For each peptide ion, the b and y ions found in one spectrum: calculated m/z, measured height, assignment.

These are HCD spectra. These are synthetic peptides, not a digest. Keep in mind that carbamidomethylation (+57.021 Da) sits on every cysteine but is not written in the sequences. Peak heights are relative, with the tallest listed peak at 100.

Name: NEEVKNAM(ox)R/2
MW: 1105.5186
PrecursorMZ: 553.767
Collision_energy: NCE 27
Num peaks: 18
175.119 30 y1+
244.093 87 b2+
322.154 5 y2+
367.703 12 y6++
373.135 91 b3+
393.191 17 y3+
393.193 17 b7++
432.224 64 y7++
472.204 36 b4+
496.745 43 y8++
507.234 76 y4+
600.299 5 b5+
635.329 100 y5+
714.342 6 b6+
734.398 62 y6+
785.379 4 b7+
863.440 56 y7+
932.414 5 b8+

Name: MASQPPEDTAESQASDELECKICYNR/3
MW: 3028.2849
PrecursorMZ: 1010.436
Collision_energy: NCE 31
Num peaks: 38
175.119 5 y1+
203.085 33 b2+
289.162 2 y2+
290.117 8 b3+
418.175 10 b4+
452.225 6 y3+
507.236 6 y7++
515.228 3 b5+
571.758 3 y8++
612.256 23 y4+
628.300 4 y9++
692.821 3 y10++
725.340 14 y5+
741.324 4 b7+
750.334 2 y11++
793.851 4 y12++
829.369 4 y13++
853.435 8 y6+
893.398 1 y14++
936.914 6 y15++
1001.436 11 y16++
1013.466 14 y7+
1028.435 2 b10+
1036.954 5 y17++
1087.478 10 y18++
1142.508 11 y8+
1144.992 6 y19++
1209.513 4 y20++
1209.525 4 b22++
1255.592 6 y9+
1258.039 26 y21++
1289.541 2 b23++
1306.566 100 y22++
1384.635 7 y10+
1499.662 3 y11+
1586.694 5 y12+
1657.731 5 y13+
1872.822 2 y15+

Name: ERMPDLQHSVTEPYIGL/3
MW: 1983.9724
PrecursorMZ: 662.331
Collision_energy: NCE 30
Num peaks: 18
132.102 29 y1+
189.123 54 y2+
302.207 13 y3+
504.240 7 b8++
547.756 23 b9++
597.290 21 b10++
629.271 9 b5+
647.814 17 b11++
712.335 100 b12++
742.355 6 b6+
760.862 55 b13++
842.393 57 b14++
870.414 19 b7+
898.935 9 b15++
928.472 7 y16++
1007.473 7 b8+
1193.573 13 b10+
1423.663 14 b12+

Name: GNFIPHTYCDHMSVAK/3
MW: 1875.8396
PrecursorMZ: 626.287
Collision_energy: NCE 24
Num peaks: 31
147.113 2 y1+
172.072 12 b2+
218.150 2 y2+
317.218 1 y3+
319.140 36 b3+
336.679 1 y6++
394.192 1 y7++
404.250 1 y4+
432.224 6 b4+
474.207 1 y8++
529.277 1 b5+
535.291 1 y5+
555.739 1 y9++
606.263 2 y10++
671.785 1 b11++
672.350 2 y6+
674.792 8 y11++
723.319 100 y12++
737.306 1 b12++
767.383 1 b7+
779.861 11 y13++
787.377 1 y7+
830.356 1 b14++
853.395 10 y14++
865.874 2 b15++
947.407 1 y8+
1110.471 1 y9+
1205.504 1 b10+
1211.518 3 y10+
1348.577 1 y11+
1445.630 1 y12+

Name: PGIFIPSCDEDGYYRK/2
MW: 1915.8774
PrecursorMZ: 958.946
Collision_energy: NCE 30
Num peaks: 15
147.113 1 y1+
155.081 11 b2+
268.166 37 b3+
415.234 67 b4+
528.318 29 b5+
686.362 14 y5+
695.291 12 y11++
751.833 2 y12++
825.367 2 y13++
930.432 5 y7+
1231.530 2 b11+
1292.521 5 y10+
1389.574 100 y11+
1502.658 9 y12+
1649.726 2 y13+

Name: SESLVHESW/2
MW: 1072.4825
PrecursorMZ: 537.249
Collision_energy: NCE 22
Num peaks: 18
205.097 22 y1+
217.082 67 b2+
292.129 6 y2+
304.114 11 b3+
417.198 5 b4+
421.172 2 y3+
429.211 6 y7++
435.204 3 b8++
493.733 2 y8++
516.266 3 b5+
558.231 16 y4+
653.325 8 b6+
657.299 19 y5+
770.383 12 y6+
782.368 7 b7+
857.415 100 y7+
869.400 28 b8+
986.458 1 y8+

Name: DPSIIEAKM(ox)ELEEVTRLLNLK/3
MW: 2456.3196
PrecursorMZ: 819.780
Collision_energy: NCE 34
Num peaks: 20
147.113 66 y1+
213.087 52 b2+
244.166 10 y4++
260.197 38 y2+
300.119 100 b3+
374.240 32 y3+
413.203 30 b4+
526.287 22 b5+
543.338 10 y9++
655.330 16 b6+
728.922 9 y12++
802.440 14 y13++
857.557 19 y7+
866.487 11 y14++
902.006 17 y15++
966.527 26 y16++
1023.069 37 y17++
1042.551 13 b18++
1085.668 16 y9+
1214.710 12 y10+

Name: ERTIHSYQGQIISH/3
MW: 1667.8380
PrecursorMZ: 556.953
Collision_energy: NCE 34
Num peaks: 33
156.077 100 y1+
235.142 1 y4++
243.109 73 y2+
286.151 4 b2+
299.171 11 y5++
319.174 52 b5++
356.193 20 y3+
362.690 51 b6++
387.199 8 b3+
391.711 1 y7++
444.222 10 b7++
469.277 8 y4+
500.283 36 b4+
508.251 26 b8++
516.759 1 y9++
536.762 21 b9++
585.289 1 y10++
597.336 2 y5+
600.791 55 b10++
637.342 26 b5+
654.357 16 y6+
657.333 11 b11++
713.875 2 b12++
724.374 10 b6+
757.392 1 b13++
782.416 4 y7+
887.437 8 b7+
945.479 3 y8+
1015.496 3 b8+
1032.511 3 y9+
1072.517 3 b9+
1200.576 5 b10+
1313.660 2 b11+

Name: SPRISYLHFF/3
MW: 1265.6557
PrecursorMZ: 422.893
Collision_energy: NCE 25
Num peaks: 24
166.086 15 y1+
171.100 5 b3++
185.092 2 b2+
227.642 11 b4++
271.158 12 b5++
282.152 2 y4++
313.155 27 y2+
341.193 17 b3+
352.690 1 b6++
363.684 6 y5++
407.200 1 y6++
450.214 32 y3+
454.277 24 b4+
477.761 20 b8++
541.309 34 b5+
541.793 22 y8++
551.296 4 b9++
563.298 35 y4+
590.319 100 y9++
704.373 10 b6+
726.361 22 y5+
813.393 12 y6+
817.457 26 b7+
926.477 1 y7+

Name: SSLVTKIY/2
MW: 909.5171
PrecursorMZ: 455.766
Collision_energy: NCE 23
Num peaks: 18
175.071 53 b2+
182.081 52 y1+
288.155 39 b3+
295.165 12 y2+
308.687 2 b6++
312.192 2 y5++
365.229 1 b7++
368.734 41 y6++
387.224 17 b4+
412.250 5 y7++
423.260 16 y3+
488.271 7 b5+
524.308 100 y4+
616.366 7 b6+
623.376 93 y5+
729.451 27 b7+
736.460 44 y6+
823.492 3 y7+

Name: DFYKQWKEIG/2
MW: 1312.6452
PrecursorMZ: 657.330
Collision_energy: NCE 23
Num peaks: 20
189.123 20 y2+
263.103 25 b2+
318.166 10 y3+
426.166 11 b3+
444.751 5 y7++
446.261 11 y4+
498.751 5 b7++
526.282 27 y8++
554.261 22 b4+
563.272 84 b8++
599.816 27 y9++
619.814 100 b9++
632.340 12 y5+
682.320 11 b5+
760.399 10 y6+
868.399 14 b6+
888.494 9 y7+
996.494 9 b7+
1051.557 6 y8+
1125.536 8 b8+

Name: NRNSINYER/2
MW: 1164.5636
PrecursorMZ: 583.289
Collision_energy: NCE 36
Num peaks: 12
175.119 100 y1+
271.151 18 b2+
467.225 7 y3+
472.226 6 b4+
581.268 28 y4+
585.310 11 b5+
694.352 6 y5+
699.353 36 b6+
781.384 25 y6+
862.417 26 b7+
895.427 44 y7+
991.459 27 b8+

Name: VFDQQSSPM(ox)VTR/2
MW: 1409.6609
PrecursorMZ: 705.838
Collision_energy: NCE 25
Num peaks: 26
175.119 9 y1+
247.144 33 b2+
276.167 20 y2+
353.681 1 y6++
362.171 18 b3+
375.235 7 y3+
397.197 1 y7++
461.227 3 y8++
490.230 18 b4+
522.270 2 y4+
525.256 10 y9++
582.769 14 y10++
618.288 23 b5+
619.323 60 y5+
656.304 14 y11++
705.320 9 b6+
706.355 100 y6+
792.352 5 b7+
793.387 76 y7+
921.446 36 y8+
1036.440 1 b9+
1049.504 8 y9+
1135.509 2 b10+
1164.531 26 y10+
1236.557 1 b11+
1311.600 1 y11+